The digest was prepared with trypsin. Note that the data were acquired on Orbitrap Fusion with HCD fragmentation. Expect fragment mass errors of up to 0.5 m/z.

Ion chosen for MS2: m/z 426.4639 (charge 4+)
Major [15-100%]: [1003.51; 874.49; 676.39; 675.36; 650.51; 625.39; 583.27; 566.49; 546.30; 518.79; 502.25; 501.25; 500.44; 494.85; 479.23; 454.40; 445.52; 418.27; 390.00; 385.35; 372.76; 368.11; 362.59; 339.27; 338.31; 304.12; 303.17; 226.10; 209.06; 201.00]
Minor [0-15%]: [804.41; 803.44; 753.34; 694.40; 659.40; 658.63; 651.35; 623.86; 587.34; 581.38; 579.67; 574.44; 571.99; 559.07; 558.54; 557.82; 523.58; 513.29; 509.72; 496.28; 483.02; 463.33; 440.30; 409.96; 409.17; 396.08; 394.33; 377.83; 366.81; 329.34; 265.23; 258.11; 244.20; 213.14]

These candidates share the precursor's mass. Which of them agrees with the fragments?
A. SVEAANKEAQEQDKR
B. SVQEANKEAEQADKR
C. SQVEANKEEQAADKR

The answer is A, SVEAANKEAQEQDKR. b and y ions matched to peaks: 17 for A, 6 for B and 7 for C.

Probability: 99%
Peaks accounted for:
ion	m/z
y2	303.17
y3	418.27
y4	546.30
y5	675.36
y5²⁺	338.31
y6	803.44
y7	874.49
y8	1003.51
y8²⁺	502.25
y9²⁺	566.49
y12²⁺	694.40
y5 isotope	676.39